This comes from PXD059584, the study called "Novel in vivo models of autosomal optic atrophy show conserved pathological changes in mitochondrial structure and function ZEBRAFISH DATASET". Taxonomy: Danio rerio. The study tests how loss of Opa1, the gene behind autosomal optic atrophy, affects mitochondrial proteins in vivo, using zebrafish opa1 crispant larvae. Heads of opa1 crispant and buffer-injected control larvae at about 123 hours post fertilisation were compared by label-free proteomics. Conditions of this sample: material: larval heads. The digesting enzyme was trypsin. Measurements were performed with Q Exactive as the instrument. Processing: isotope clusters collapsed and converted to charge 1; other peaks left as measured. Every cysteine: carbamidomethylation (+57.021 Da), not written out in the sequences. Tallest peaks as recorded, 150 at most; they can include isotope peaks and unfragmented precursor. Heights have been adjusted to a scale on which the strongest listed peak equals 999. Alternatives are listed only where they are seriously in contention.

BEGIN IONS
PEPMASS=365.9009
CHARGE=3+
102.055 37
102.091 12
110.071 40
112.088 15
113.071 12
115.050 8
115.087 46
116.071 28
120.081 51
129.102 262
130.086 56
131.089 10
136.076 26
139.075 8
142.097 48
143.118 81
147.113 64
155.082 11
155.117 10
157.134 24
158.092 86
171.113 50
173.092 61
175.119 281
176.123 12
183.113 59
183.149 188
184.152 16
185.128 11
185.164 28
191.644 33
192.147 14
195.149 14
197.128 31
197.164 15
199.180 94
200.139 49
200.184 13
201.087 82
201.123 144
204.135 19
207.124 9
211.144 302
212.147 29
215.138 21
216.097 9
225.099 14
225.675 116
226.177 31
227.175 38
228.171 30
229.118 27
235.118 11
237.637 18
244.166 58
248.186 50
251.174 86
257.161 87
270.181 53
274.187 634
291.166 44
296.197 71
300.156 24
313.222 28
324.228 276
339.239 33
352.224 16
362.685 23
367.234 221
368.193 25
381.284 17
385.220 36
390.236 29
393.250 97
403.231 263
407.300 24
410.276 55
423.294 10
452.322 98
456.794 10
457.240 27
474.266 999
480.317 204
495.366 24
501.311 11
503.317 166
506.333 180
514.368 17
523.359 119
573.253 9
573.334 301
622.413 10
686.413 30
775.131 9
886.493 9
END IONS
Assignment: AKPLLVAEVR
Posterior probability: 0.98
Calculated mass: 1094.6812 Da | Precursor mass error: -0.3 ppm | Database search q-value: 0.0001 | Organism: Danio rerio | Observed mass: 1094.681 Da
Peak annotations:
- y1, 175.119
- y2, 274.187
- y3, 403.231
- y4, 474.266
- y4++, 237.637
- y5, 573.334
- y6, 686.413
- b2, 200.139
- b4, 410.276
- b5, 523.359
- y1-NH3, 158.092
- y2-NH3, 257.161
- y3-H2O, 385.220
- y4-NH3, 457.240
- b2-NH3, 183.113
- b4-NH3, 393.250
- b4-NH3++, 197.128
- b5-NH3, 506.333
- a5, 495.366
- int(VA-CO), 143.118
- int(VA), 171.113
- int(AE-CO), 173.092
- int(PL-CO), 183.149
- int(LL-CO), 199.180
- int(AE), 201.087
- int(EV-CO), 201.123
- int(PL), 211.144
- int(LL), 227.175
- int(EV), 229.118
- int(VAE), 300.156
- int(PLL), 324.228
- int(KPL), 339.239
- int(PLLV), 423.294
- int(KPLL), 452.322
- immonium E, 102.055
- immonium R-NH3, 112.088
- y1 isotope, 176.123
- int(PL-CO) isotope, 184.152
- int(LL-CO) isotope, 200.184
- int(PL) isotope, 212.147